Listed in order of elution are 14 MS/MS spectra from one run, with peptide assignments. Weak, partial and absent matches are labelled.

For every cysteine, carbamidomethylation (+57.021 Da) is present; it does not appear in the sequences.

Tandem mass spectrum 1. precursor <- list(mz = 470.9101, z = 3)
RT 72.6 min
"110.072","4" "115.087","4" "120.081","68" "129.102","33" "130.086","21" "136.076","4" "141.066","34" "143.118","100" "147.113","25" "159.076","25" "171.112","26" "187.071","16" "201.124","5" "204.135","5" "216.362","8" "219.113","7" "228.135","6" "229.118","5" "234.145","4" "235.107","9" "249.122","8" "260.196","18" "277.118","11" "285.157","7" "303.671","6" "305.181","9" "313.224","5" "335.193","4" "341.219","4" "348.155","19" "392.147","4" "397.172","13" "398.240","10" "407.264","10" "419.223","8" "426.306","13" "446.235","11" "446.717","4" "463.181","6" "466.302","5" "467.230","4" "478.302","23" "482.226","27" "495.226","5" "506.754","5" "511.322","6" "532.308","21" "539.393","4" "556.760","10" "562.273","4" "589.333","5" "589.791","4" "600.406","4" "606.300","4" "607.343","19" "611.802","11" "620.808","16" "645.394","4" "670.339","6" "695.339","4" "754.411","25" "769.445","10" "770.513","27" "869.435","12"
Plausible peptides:
* AVVELAGVADITSK with a calcium ion in place of two protons (+37.947 Da) (unlocalised) 40%
Peak assignments:
"110.072","4" [none] "115.087","4" [none] "120.081","68" [none] "129.102","33" [y1-H2O] "130.086","21" [y1-NH3] "136.076","4" [none] "141.066","34" [none] "143.118","100" [a2] "147.113","25" [y1] "159.076","25" [none] "171.112","26" [b2] "187.071","16" [none] "201.124","5" [none] "204.135","5" [none] "216.362","8" [none] "219.113","7" [none] "228.135","6" [internal AGV] "229.118","5" [none] "234.145","4" [y2] "235.107","9" [none] "249.122","8" [none] "260.196","18" [none] "277.118","11" [none] "285.157","7" [none] "303.671","6" [none] "305.181","9" [none] "313.224","5" [none] "335.193","4" [y3] "341.219","4" [internal LAGV] "348.155","19" [none] "392.147","4" [none] "397.172","13" [none] "398.240","10" [none] "407.264","10" [none] "419.223","8" [none] "426.306","13" [none] "446.235","11" [none] "446.717","4" [none] "463.181","6" [none] "466.302","5" [none] "467.230","4" [none] "478.302","23" [none] "482.226","27" [none] "495.226","5" [none] "506.754","5" [y10(2+)] "511.322","6" [none] "532.308","21" [none] "539.393","4" [none] "556.760","10" [none] "562.273","4" [y11-H2O(2+)] "589.333","5" [none] "589.791","4" [none] "600.406","4" [none] "606.300","4" [none] "607.343","19" [none] "611.802","11" [y12-H2O(2+)] "620.808","16" [y12(2+)] "645.394","4" [none] "670.339","6" [y13(2+)] "695.339","4" [none] "754.411","25" [none] "769.445","10" [none] "770.513","27" [none] "869.435","12" [none]

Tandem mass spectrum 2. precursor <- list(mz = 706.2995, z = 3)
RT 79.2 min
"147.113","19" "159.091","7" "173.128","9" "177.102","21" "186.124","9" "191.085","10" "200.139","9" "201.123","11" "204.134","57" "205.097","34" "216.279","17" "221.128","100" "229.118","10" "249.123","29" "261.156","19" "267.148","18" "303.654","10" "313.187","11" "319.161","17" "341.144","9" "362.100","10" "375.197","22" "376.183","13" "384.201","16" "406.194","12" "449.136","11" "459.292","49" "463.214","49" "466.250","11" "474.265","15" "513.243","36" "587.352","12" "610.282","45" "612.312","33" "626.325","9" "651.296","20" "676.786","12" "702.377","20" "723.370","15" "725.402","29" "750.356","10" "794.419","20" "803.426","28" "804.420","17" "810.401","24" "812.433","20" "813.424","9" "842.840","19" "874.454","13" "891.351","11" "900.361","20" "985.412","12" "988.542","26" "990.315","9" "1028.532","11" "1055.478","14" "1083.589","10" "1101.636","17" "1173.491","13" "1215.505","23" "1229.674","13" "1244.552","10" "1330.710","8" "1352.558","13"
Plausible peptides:
* FGIN(+0.98)GSGMHCNMSLFGSDGK 98%
Modifications: deamidation on N4
Precursor mass error: -2.2 ppm
Explained intensity: 34%
Cleavages seen: 15 of 19
Source protein: Glutamine synthetase (glnA, A0AAX1K149)
Peak assignments:
"147.113","19" [y1] "159.091","7" [none] "173.128","9" [none] "177.102","21" [a2] "186.124","9" [y2-H2O] "191.085","10" [none] "200.139","9" [none] "201.123","11" [none] "204.134","57" [y2] "205.097","34" [b2] "216.279","17" [none] "221.128","100" [none] "229.118","10" [none] "249.123","29" [none] "261.156","19" [none] "267.148","18" [none] "303.654","10" [none] "313.187","11" [none] "319.161","17" [y3] "341.144","9" [none] "362.100","10" [none] "375.197","22" [none] "376.183","13" [none] "384.201","16" [none] "406.194","12" [y4] "449.136","11" [none] "459.292","49" [none] "463.214","49" [y5] "466.250","11" [none] "474.265","15" [none] "513.243","36" [none] "587.352","12" [none] "610.282","45" [y6] "612.312","33" [none] "626.325","9" [none] "651.296","20" [none] "676.786","12" [y12(2+)] "702.377","20" [none] "723.370","15" [y7] "725.402","29" [none] "750.356","10" [none] "794.419","20" [none] "803.426","28" [none] "804.420","17" [none] "810.401","24" [y8] "812.433","20" [none] "813.424","9" [none] "842.840","19" [y16(2+)] "874.454","13" [none] "891.351","11" [b17-NH3(2+)] "900.361","20" [y17(2+)] "985.412","12" [y19(2+)] "988.542","26" [none] "990.315","9" [none] "1028.532","11" [none] "1055.478","14" [y10] "1083.589","10" [none] "1101.636","17" [none] "1173.491","13" [none] "1215.505","23" [y11] "1229.674","13" [none] "1244.552","10" [none] "1330.710","8" [none] "1352.558","13" [y12]

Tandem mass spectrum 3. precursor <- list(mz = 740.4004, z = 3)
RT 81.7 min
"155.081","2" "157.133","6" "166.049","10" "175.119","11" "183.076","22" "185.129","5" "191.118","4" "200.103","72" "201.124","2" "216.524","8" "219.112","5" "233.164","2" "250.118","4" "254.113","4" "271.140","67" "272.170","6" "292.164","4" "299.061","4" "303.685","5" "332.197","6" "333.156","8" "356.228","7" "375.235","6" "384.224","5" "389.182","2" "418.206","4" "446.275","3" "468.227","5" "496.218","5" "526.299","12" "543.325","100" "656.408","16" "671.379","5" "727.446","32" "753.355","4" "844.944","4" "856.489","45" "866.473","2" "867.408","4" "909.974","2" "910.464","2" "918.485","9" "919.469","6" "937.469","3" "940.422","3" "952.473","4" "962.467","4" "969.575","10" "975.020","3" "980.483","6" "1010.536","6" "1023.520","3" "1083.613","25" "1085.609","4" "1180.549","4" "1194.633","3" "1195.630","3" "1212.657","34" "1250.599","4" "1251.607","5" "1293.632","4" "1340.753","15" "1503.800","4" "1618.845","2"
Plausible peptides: none found

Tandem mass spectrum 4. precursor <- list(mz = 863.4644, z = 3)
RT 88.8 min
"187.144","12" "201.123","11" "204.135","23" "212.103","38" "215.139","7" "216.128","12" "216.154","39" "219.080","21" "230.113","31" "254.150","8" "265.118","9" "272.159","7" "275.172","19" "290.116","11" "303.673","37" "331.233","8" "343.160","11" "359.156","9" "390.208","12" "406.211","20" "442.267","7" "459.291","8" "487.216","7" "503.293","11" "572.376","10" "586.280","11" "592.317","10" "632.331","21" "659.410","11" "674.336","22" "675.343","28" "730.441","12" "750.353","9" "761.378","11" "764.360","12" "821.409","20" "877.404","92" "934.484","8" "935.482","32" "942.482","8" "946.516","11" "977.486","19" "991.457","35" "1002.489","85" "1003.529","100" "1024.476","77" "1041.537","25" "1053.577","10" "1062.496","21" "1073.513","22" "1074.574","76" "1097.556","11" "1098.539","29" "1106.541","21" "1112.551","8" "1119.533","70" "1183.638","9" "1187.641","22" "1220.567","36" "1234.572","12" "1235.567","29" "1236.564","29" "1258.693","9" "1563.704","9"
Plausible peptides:
* TQEQVDKIVAAM(+15.99)ALAGSEASLQLAK 90%
Modifications: oxidation on M12
Precursor mass error: +7.2 ppm
Explained intensity: 32%
Cleavages seen: 17 of 24
Source protein: Aldehyde-alcohol dehydrogenase (adhE, A0AAX1K2M4)
Cleavage: one end was not made by the enzyme
Peak assignments:
"187.144","12" [none] "201.123","11" [y2-NH3] "204.135","23" [none] "212.103","38" [b2-H2O] "215.139","7" [none] "216.128","12" [none] "216.154","39" [none] "219.080","21" [none] "230.113","31" [b2] "254.150","8" [internal ASL-H2O] "265.118","9" [none] "272.159","7" [internal ASL] "275.172","19" [none] "290.116","11" [internal AAM(+15.99)] "303.673","37" [none] "331.233","8" [y3] "343.160","11" [internal QVD] "359.156","9" [b3] "390.208","12" [none] "406.211","20" [none] "442.267","7" [y4-NH3] "459.291","8" [y4] "487.216","7" [b4] "503.293","11" [none] "572.376","10" [y5] "586.280","11" [b5] "592.317","10" [b11(2+)] "632.331","21" [none] "659.410","11" [y6] "674.336","22" [none] "675.343","28" [none] "730.441","12" [y7] "750.353","9" [none] "761.378","11" [none] "764.360","12" [none] "821.409","20" [none] "877.404","92" [none] "934.484","8" [none] "935.482","32" [none] "942.482","8" [b8] "946.516","11" [y9] "977.486","19" [none] "991.457","35" [none] "1002.489","85" [none] "1003.529","100" [y10] "1024.476","77" [none] "1041.537","25" [b9] "1053.577","10" [none] "1062.496","21" [none] "1073.513","22" [none] "1074.574","76" [y11] "1097.556","11" [none] "1098.539","29" [none] "1106.541","21" [none] "1112.551","8" [none] "1119.533","70" [none] "1183.638","9" [b11] "1187.641","22" [y12] "1220.567","36" [none] "1234.572","12" [none] "1235.567","29" [none] "1236.564","29" [none] "1258.693","9" [y13] "1563.704","9" [none]

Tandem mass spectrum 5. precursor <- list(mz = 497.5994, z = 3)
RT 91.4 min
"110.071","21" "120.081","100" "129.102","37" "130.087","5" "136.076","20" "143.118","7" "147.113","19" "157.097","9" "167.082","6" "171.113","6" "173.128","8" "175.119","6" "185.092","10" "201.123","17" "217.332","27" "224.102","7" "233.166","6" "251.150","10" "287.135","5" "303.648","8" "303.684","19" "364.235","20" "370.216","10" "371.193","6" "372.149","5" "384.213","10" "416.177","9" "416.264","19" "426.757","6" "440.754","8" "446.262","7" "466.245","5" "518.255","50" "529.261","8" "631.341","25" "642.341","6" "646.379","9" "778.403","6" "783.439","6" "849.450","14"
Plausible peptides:
* SAQEIIAFIGNAEK 99%
Modifications: none
Precursor mass error: -0.9 ppm
Explained intensity: 53%
Cleavages seen: 8 of 13
Source protein: 2,3,4,5-tetrahydropyridine-2,6-dicarboxylate N-acetyltransferase (dapH, Q8DVY7)
Cleavage: one end was not made by the enzyme
Peak assignments:
"110.071","21" [none] "120.081","100" [imm(F)] "129.102","37" [y1-H2O] "130.087","5" [y1-NH3] "136.076","20" [none] "143.118","7" [internal IG-CO] "147.113","19" [y1] "157.097","9" [none] "167.082","6" [none] "171.113","6" [internal IG] "173.128","8" [none] "175.119","6" [none] "185.092","10" [none] "201.123","17" [none] "217.332","27" [none] "224.102","7" [none] "233.166","6" [none] "251.150","10" [none] "287.135","5" [b3] "303.648","8" [none] "303.684","19" [none] "364.235","20" [none] "370.216","10" [none] "371.193","6" [internal QEI] "372.149","5" [internal GNAE] "384.213","10" [none] "416.177","9" [b4] "416.264","19" [none] "426.757","6" [none] "440.754","8" [none] "446.262","7" [none] "466.245","5" [none] "518.255","50" [y5] "529.261","8" [b5] "631.341","25" [y6] "642.341","6" [b6] "646.379","9" [none] "778.403","6" [y7] "783.439","6" [none] "849.450","14" [y8]

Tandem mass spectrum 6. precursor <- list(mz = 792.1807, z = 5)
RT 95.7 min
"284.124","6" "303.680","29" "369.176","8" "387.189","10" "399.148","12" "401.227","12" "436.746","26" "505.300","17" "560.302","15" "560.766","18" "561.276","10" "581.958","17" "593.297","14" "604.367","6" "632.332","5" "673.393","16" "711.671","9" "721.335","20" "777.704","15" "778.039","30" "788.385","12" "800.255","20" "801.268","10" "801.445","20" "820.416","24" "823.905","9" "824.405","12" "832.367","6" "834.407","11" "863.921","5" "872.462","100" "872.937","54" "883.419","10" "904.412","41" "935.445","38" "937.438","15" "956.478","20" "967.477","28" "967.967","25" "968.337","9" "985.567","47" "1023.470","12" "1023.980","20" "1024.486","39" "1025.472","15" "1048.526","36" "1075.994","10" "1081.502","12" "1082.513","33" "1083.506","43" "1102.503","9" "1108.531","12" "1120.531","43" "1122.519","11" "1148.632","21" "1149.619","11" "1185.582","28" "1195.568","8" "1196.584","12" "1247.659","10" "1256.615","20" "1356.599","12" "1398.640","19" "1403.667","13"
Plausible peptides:
* DIPFYSMCEHHLVPFHGLAHVAYIPSDGCVTGLSK at M+2 60%
Peak assignments:
"284.124","6" [none] "303.680","29" [none] "369.176","8" [none] "387.189","10" [none] "399.148","12" [none] "401.227","12" [none] "436.746","26" [none] "505.300","17" [y5] "560.302","15" [none] "560.766","18" [y11(2+)] "561.276","10" [none] "581.958","17" [none] "593.297","14" [none] "604.367","6" [y6] "632.332","5" [none] "673.393","16" [none] "711.671","9" [none] "721.335","20" [none] "777.704","15" [none] "778.039","30" [none] "788.385","12" [precursor-NH3(5+)] "800.255","20" [none] "801.268","10" [none] "801.445","20" [none] "820.416","24" [none] "823.905","9" [none] "824.405","12" [none] "832.367","6" [none] "834.407","11" [none] "863.921","5" [none] "872.462","100" [none] "872.937","54" [none] "883.419","10" [none] "904.412","41" [none] "935.445","38" [none] "937.438","15" [b15(2+)] "956.478","20" [none] "967.477","28" [none] "967.967","25" [none] "968.337","9" [none] "985.567","47" [none] "1023.470","12" [y10] "1023.980","20" [none] "1024.486","39" [none] "1025.472","15" [b17-H2O(2+)] "1048.526","36" [none] "1075.994","10" [none] "1081.502","12" [none] "1082.513","33" [none] "1083.506","43" [none] "1102.503","9" [y11-H2O] "1108.531","12" [none] "1120.531","43" [y11] "1122.519","11" [none] "1148.632","21" [none] "1149.619","11" [none] "1185.582","28" [none] "1195.568","8" [none] "1196.584","12" [none] "1247.659","10" [none] "1256.615","20" [none] "1356.599","12" [none] "1398.640","19" [none] "1403.667","13" [none]

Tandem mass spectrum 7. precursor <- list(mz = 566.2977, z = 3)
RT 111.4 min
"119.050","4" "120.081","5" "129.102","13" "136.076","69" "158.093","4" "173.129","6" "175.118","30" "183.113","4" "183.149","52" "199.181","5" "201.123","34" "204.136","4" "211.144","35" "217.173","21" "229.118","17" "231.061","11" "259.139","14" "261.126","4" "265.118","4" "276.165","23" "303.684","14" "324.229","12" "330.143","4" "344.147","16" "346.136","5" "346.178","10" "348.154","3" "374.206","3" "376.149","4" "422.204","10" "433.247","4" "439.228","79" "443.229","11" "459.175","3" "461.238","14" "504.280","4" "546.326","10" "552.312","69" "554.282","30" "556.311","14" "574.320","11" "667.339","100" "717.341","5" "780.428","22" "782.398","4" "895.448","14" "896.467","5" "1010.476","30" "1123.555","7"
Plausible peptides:
* KDSEIKN(+0.98)TLYAANTK 50%
* KDSEIKNTLYAANTK at M+1 10%
A deamidated peptide is hard to tell from a heavier isotope of the unmodified one.
Peak assignments (first sequence):
"119.050","4" [none] "120.081","5" [none] "129.102","13" [y1-H2O] "136.076","69" [imm(Y)] "158.093","4" [none] "173.129","6" [none] "175.118","30" [none] "183.113","4" [none] "183.149","52" [none] "199.181","5" [none] "201.123","34" [none] "204.136","4" [none] "211.144","35" [none] "217.173","21" [none] "229.118","17" [none] "231.061","11" [none] "259.139","14" [none] "261.126","4" [none] "265.118","4" [none] "276.165","23" [none] "303.684","14" [none] "324.229","12" [none] "330.143","4" [none] "344.147","16" [none] "346.136","5" [none] "346.178","10" [none] "348.154","3" [none] "374.206","3" [none] "376.149","4" [none] "422.204","10" [none] "433.247","4" [y4] "439.228","79" [none] "443.229","11" [none] "459.175","3" [none] "461.238","14" [none] "504.280","4" [y5] "546.326","10" [none] "552.312","69" [none] "554.282","30" [y10-NH3(2+)] "556.311","14" [none] "574.320","11" [none] "667.339","100" [y6] "717.341","5" [none] "780.428","22" [y7] "782.398","4" [none] "895.448","14" [none] "896.467","5" [none] "1010.476","30" [none] "1123.555","7" [none]

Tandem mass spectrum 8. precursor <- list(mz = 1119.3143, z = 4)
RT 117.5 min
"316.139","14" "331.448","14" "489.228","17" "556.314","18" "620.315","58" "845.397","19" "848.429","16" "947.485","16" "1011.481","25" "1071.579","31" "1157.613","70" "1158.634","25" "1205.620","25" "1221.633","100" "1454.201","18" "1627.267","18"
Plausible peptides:
* KVPEDFEIITSNDSTIALYTRPNMTSISQPIYDLGAVAM(+15.99)R at M+1 50%
Peak assignments:
"316.139","14" [none] "331.448","14" [none] "489.228","17" [none] "556.314","18" [y6-CH4SO] "620.315","58" [y6] "845.397","19" [b7] "848.429","16" [y8] "947.485","16" [y9-CH4SO] "1011.481","25" [y9] "1071.579","31" [b9] "1157.613","70" [none] "1158.634","25" [none] "1205.620","25" [none] "1221.633","100" [y11] "1454.201","18" [b26-NH3(2+)] "1627.267","18" [none]

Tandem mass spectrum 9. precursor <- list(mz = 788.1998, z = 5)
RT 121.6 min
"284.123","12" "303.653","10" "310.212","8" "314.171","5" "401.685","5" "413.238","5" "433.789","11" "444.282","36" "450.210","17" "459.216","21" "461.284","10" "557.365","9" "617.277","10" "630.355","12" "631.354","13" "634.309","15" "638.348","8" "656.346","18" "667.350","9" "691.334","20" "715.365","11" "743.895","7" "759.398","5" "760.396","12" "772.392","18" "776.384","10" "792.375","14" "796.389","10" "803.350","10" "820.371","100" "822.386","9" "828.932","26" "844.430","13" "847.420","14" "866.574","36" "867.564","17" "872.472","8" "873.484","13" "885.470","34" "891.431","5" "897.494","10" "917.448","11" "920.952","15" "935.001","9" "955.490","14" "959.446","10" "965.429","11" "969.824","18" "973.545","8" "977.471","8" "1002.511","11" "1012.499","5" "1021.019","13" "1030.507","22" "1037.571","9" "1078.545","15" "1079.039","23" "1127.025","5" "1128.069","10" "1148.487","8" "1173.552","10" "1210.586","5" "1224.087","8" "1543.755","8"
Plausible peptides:
* QRYWGEPIPIIHWEDGTSTALPENELPLVLPVTK with a calcium ion in place of two protons (+37.947 Da); the site is not settled 40%
Peak assignments:
"284.123","12" [internal GEP] "303.653","10" [none] "310.212","8" [internal PLV] "314.171","5" [none] "401.685","5" [b6-H2O(2+)] "413.238","5" [none] "433.789","11" [y8(2+)] "444.282","36" [y4] "450.210","17" [b7-H2O(2+)] "459.216","21" [b7(2+)] "461.284","10" [internal PIIH] "557.365","9" [y5] "617.277","10" [b4-NH3] "630.355","12" [none] "631.354","13" [none] "634.309","15" [b4] "638.348","8" [none] "656.346","18" [none] "667.350","9" [none] "691.334","20" [b5] "715.365","11" [none] "743.895","7" [y13(2+)] "759.398","5" [none] "760.396","12" [none] "772.392","18" [none] "776.384","10" [none] "792.375","14" [a6] "796.389","10" [none] "803.350","10" [b6-NH3] "820.371","100" [b6] "822.386","9" [none] "828.932","26" [none] "844.430","13" [none] "847.420","14" [none] "866.574","36" [y8] "867.564","17" [none] "872.472","8" [none] "873.484","13" [none] "885.470","34" [none] "891.431","5" [none] "897.494","10" [none] "917.448","11" [none] "920.952","15" [none] "935.001","9" [none] "955.490","14" [none] "959.446","10" [none] "965.429","11" [none] "969.824","18" [y26(3+)] "973.545","8" [none] "977.471","8" [none] "1002.511","11" [a8] "1012.499","5" [b8-H2O] "1021.019","13" [none] "1030.507","22" [b8] "1037.571","9" [none] "1078.545","15" [none] "1079.039","23" [none] "1127.025","5" [none] "1128.069","10" [none] "1148.487","8" [none] "1173.552","10" [none] "1210.586","5" [none] "1224.087","8" [none] "1543.755","8" [none]

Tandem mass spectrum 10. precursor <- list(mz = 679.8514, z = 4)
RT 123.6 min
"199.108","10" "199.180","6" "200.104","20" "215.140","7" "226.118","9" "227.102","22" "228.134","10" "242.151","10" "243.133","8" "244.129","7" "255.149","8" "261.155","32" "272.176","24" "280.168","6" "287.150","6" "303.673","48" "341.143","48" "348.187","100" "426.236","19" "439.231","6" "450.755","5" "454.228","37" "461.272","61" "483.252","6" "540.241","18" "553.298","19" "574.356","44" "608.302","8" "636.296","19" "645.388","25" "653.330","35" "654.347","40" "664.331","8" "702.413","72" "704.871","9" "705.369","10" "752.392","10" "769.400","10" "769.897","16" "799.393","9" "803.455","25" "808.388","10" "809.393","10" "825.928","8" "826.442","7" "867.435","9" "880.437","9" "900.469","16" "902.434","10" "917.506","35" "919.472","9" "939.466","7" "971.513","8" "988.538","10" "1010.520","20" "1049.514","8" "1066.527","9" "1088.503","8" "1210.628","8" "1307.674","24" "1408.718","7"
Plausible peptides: unassigned

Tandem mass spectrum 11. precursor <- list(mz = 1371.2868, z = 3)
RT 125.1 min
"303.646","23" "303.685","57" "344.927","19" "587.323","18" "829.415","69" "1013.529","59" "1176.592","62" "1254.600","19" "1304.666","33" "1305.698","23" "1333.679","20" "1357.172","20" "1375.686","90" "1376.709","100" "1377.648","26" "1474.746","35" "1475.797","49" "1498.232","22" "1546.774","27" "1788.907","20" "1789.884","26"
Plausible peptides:
* SFDTGDSMYN(+0.98)SLESASVDAVMDDKAVAQYAINQGQNLR 25%
* SFDTGDSMYNSLESASVDAVMDDKAVAQYAINQGQNLR at M+1 25%
Peak assignments (first sequence):
"303.646","23" [none] "303.685","57" [none] "344.927","19" [none] "587.323","18" [y5] "829.415","69" [y7] "1013.529","59" [y9] "1176.592","62" [y10] "1254.600","19" [none] "1304.666","33" [none] "1305.698","23" [none] "1333.679","20" [none] "1357.172","20" [none] "1375.686","90" [y12] "1376.709","100" [none] "1377.648","26" [none] "1474.746","35" [y13] "1475.797","49" [none] "1498.232","22" [none] "1546.774","27" [none] "1788.907","20" [y16] "1789.884","26" [none]

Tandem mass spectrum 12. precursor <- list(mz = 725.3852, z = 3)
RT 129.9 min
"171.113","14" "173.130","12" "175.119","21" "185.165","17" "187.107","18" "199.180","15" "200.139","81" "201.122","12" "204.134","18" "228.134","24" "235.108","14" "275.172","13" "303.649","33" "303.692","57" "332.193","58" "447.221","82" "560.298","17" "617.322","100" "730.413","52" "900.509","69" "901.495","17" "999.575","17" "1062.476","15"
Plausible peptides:
* NISFEVADGELVGLIGLN(+0.98)GAGK 99%
Modifications: deamidation on N18
Precursor mass error: +3.3 ppm
Explained intensity: 79%
Cleavages seen: 11 of 21
Source protein: ABC transporter ATP-binding protein (IGS65_005805, A0AAX1K0Q1)
Peak assignments:
"171.113","14" [internal VA] "173.130","12" [internal IS-CO] "175.119","21" [none] "185.165","17" [none] "187.107","18" [y2-NH3] "199.180","15" [none] "200.139","81" [a2] "201.122","12" [internal IS] "204.134","18" [y2] "228.134","24" [b2] "235.108","14" [internal SF] "275.172","13" [y3] "303.649","33" [none] "303.692","57" [none] "332.193","58" [y4] "447.221","82" [y5] "560.298","17" [y6] "617.322","100" [y7] "730.413","52" [y8] "900.509","69" [y10] "901.495","17" [none] "999.575","17" [y11] "1062.476","15" [b10]

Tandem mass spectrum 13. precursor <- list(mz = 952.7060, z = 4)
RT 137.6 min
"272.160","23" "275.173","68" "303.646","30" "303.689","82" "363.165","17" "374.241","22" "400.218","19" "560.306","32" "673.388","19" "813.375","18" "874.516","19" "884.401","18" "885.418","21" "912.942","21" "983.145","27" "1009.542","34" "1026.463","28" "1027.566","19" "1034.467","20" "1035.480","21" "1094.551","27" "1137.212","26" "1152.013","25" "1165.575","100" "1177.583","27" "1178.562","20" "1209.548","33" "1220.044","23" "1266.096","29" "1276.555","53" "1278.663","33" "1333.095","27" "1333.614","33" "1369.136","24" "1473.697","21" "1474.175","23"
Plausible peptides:
* SLAQYLDAPIAIIDYAQDDDSSREEGYIIGEVAGK + a sodium ion in place of a proton (+21.982 Da) (site open) 40%
Peak assignments:
"272.160","23" [b3] "275.173","68" [y3] "303.646","30" [none] "303.689","82" [none] "363.165","17" [internal AQY] "374.241","22" [y4] "400.218","19" [b4] "560.306","32" [y6] "673.388","19" [y7] "813.375","18" [b7] "874.516","19" [none] "884.401","18" [b8] "885.418","21" [none] "912.942","21" [y17(2+)] "983.145","27" [none] "1009.542","34" [none] "1026.463","28" [none] "1027.566","19" [none] "1034.467","20" [y19(2+)] "1035.480","21" [none] "1094.551","27" [b10] "1137.212","26" [none] "1152.013","25" [none] "1165.575","100" [b11] "1177.583","27" [none] "1178.562","20" [none] "1209.548","33" [none] "1220.044","23" [none] "1266.096","29" [none] "1276.555","53" [none] "1278.663","33" [b12] "1333.095","27" [none] "1333.614","33" [none] "1369.136","24" [none] "1473.697","21" [none] "1474.175","23" [none]

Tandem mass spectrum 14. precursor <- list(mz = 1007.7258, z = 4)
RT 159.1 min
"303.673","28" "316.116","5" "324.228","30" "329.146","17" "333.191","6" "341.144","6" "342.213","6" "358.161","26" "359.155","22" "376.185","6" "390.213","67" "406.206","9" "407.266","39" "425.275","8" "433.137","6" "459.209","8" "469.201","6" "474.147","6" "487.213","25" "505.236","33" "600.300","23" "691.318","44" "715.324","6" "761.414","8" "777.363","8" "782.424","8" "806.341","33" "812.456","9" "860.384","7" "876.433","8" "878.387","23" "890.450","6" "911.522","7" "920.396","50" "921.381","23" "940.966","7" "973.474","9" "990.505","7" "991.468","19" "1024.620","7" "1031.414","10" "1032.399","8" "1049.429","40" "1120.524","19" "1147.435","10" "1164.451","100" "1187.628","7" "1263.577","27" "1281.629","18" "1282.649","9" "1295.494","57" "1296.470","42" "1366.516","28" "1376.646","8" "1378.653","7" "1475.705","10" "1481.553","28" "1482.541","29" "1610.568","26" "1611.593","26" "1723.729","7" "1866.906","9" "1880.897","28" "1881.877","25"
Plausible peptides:
* SAAEQIDYIEE(+14.02)LVNKYPIITIEDAMDENDWDGWK 70%
* SAAEQIDYIE(+14.02)ELVNKYPIITIEDAMDENDWDGWK 15%
The fragments leave the site open.
Source protein: Enolase (eno, Q8DTS9)
Peak assignments (first sequence):
"303.673","28" [none] "316.116","5" [none] "324.228","30" [internal PII] "329.146","17" [internal AEQ] "333.191","6" [y2] "341.144","6" [b4-H2O] "342.213","6" [internal VNK] "358.161","26" [internal IED] "359.155","22" [b4] "376.185","6" [none] "390.213","67" [y3] "406.206","9" [internal NKY] "407.266","39" [none] "425.275","8" [internal PIIT] "433.137","6" [internal DAMD] "459.209","8" [internal TIED] "469.201","6" [b5-H2O] "474.147","6" [internal DEND] "487.213","25" [b5] "505.236","33" [y4] "600.300","23" [b6] "691.318","44" [y5] "715.324","6" [b7] "761.414","8" [none] "777.363","8" [none] "782.424","8" [none] "806.341","33" [y6] "812.456","9" [none] "860.384","7" [b8-H2O] "876.433","8" [none] "878.387","23" [b8] "890.450","6" [none] "911.522","7" [none] "920.396","50" [y7] "921.381","23" [none] "940.966","7" [b16(2+)] "973.474","9" [b9-H2O] "990.505","7" [none] "991.468","19" [b9] "1024.620","7" [none] "1031.414","10" [y8-H2O] "1032.399","8" [y8-NH3] "1049.429","40" [y8] "1120.524","19" [b10] "1147.435","10" [y9-NH3] "1164.451","100" [y9] "1187.628","7" [none] "1263.577","27" [b11] "1281.629","18" [none] "1282.649","9" [none] "1295.494","57" [y10] "1296.470","42" [none] "1366.516","28" [y11] "1376.646","8" [b12] "1378.653","7" [none] "1475.705","10" [b13] "1481.553","28" [y12] "1482.541","29" [none] "1610.568","26" [none] "1611.593","26" [none] "1723.729","7" [none] "1866.906","9" [none] "1880.897","28" [b16] "1881.877","25" [none]

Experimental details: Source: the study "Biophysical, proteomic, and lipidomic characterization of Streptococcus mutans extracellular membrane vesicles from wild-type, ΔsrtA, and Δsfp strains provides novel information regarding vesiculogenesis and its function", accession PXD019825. organism=Streptococcus mutans serotype C. The sample: material: cytoplasmic membrane; medium: Terleckyj defined medium; genotype: wild type. The protease here was trypsin. Spectrometer: Q Exactive HF.